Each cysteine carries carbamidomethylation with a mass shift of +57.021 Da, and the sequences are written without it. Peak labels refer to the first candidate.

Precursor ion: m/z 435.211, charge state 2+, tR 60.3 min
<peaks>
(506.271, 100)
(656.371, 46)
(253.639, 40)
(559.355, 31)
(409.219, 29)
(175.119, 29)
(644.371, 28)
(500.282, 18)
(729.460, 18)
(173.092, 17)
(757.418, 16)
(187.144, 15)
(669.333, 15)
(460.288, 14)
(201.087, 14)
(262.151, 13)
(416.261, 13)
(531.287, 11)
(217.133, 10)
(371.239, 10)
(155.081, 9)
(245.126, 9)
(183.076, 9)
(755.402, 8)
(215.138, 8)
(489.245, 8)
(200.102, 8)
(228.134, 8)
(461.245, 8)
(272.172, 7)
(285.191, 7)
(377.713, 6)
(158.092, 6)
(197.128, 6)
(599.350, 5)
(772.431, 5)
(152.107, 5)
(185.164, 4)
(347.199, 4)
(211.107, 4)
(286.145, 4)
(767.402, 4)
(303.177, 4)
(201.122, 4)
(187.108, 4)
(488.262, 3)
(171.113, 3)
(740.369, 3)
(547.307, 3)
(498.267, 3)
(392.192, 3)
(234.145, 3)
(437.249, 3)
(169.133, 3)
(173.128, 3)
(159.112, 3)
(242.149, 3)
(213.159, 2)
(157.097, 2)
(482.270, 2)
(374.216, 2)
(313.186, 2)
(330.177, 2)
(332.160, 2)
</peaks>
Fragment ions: 158.092 [y1-17] | 173.092 [a2] | 175.119 [y1] | 183.076 [b2-18] | 201.087 [b2] | 245.126 [y2-17] | 253.639 [y4^2+] | 262.151 [y2] | 332.160 [internal AYP] | 392.192 [y3-17] | 409.219 [y3] | 488.262 [y4-18] | 489.245 [y4-17] | 506.271 [y4] | 669.333 [y5] | 740.369 [y6]
Rank 1: EAYPFSR 0.99
Modified residues: none
Chemical formula: C40H56N10O12
Intensity explained: 44%
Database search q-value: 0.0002
Order taken from the database: none
Probable second peptide in the scan: LTGVEVPR (2+, m/z 435.76): 215.138 [b2] | 272.172 [y2] | 371.239 [y3] | 500.282 [y4] | 599.350 [y5] | 656.371 [y6] | 757.418 [y7]

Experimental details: Species in the dataset: Alteromonas macleodii and Ruegeria pomeroyi DSS-3. The sample: strain: DSS-3; material: cells; medium: acetate. Enzyme: trypsin. MS instrument: Orbitrap Fusion.